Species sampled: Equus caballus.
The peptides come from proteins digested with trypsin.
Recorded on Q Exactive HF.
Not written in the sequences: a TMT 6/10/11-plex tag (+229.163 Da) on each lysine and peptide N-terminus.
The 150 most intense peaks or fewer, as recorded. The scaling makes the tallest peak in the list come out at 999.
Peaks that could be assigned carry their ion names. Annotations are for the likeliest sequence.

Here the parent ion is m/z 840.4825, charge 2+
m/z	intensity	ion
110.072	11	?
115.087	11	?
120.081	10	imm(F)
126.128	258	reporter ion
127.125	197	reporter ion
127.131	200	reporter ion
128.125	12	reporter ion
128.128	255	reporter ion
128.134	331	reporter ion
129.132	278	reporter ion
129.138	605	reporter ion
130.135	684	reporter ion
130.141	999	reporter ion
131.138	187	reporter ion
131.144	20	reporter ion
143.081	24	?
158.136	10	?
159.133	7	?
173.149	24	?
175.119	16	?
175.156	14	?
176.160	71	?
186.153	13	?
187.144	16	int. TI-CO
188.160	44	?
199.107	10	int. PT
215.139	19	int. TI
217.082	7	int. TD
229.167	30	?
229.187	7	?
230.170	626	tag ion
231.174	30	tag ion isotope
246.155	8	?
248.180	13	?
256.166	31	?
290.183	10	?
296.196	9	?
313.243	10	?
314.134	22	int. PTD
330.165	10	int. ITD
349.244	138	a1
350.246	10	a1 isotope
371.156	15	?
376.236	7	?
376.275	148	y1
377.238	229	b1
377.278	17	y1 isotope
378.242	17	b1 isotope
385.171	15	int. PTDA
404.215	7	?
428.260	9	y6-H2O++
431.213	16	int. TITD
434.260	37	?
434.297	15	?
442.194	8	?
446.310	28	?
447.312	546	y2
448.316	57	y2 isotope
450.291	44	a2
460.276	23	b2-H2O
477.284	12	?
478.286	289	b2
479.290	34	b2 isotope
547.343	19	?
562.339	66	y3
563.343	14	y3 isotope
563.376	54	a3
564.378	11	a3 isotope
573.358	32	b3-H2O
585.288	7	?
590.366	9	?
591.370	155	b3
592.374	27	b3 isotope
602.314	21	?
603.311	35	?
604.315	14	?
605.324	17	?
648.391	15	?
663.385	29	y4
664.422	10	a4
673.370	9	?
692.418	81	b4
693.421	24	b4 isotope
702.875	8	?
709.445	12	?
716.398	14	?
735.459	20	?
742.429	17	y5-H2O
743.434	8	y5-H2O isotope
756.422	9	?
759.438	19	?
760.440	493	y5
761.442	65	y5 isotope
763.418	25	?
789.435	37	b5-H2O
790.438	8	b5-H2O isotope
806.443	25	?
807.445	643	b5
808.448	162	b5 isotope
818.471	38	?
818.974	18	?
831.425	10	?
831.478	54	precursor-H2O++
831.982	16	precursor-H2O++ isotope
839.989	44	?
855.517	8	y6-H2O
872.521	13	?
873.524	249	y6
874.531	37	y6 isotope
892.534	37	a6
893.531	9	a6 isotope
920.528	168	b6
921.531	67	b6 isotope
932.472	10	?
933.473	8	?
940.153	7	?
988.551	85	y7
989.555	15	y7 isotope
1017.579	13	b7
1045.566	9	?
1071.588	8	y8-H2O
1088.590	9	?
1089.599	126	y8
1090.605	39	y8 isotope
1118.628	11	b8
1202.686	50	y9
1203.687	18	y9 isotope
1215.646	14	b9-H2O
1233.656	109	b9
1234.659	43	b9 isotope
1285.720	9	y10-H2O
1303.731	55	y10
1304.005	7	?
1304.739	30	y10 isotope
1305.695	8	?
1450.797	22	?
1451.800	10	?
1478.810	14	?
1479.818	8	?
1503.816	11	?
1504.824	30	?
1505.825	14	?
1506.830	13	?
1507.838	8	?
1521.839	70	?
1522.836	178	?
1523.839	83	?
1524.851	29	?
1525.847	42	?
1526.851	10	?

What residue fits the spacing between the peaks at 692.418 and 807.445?
gap=115.027; residue=aspartate (D); residue mass=115.027

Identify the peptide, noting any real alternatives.
FTITDLPTDAK (prob. 99%)

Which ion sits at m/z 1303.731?
The ion observed at m/z 1303.731 is y10. It represents the last 10 residues (TITDLPTDAK), charge 1+.

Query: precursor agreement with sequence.
With a calculated m/z of 840.4846, the error comes to -2.5 ppm.

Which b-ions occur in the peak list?
b1, b2, b3, b4, b5, b6, b7, b8 and b9.

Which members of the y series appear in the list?
y1, y2, y3, y4, y5, y6, y7, y8, y9 and y10.